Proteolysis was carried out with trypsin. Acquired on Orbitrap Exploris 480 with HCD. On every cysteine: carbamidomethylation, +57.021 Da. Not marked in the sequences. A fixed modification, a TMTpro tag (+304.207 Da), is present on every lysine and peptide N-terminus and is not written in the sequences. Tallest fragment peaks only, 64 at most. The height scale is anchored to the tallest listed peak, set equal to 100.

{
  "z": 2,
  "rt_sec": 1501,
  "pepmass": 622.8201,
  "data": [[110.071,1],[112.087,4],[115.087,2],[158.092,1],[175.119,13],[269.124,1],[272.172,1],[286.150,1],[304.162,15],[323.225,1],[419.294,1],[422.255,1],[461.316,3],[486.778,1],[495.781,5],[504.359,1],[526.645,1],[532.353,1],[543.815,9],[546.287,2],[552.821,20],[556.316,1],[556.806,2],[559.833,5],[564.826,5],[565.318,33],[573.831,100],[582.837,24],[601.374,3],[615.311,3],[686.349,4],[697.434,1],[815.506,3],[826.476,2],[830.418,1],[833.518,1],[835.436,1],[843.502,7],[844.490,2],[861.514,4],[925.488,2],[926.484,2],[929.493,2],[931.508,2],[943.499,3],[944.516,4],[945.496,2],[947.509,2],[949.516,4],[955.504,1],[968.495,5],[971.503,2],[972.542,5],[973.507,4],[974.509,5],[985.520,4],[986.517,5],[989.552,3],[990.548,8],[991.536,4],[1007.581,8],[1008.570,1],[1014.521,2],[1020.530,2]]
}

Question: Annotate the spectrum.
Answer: y1 175.119, y2 304.162, y4 546.287, b1 461.316, b2 532.353, y1-NH3 158.092, y2-H2O 286.150, y5-H3PO4 615.311, y6-H3PO4 686.349, b3-H3PO4 601.374, b5-H3PO4 843.502, b5-H3PO4++ 422.255, b6-H3PO4 972.542, b6-H3PO4++ 486.778, a2 504.359, p-H3PO4++ 573.831, imm(R-NH3) 112.087

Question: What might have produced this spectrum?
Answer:
1. RAS[Phospho]LEER, near certain, 99%

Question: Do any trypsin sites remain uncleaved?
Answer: missed=1; after R1.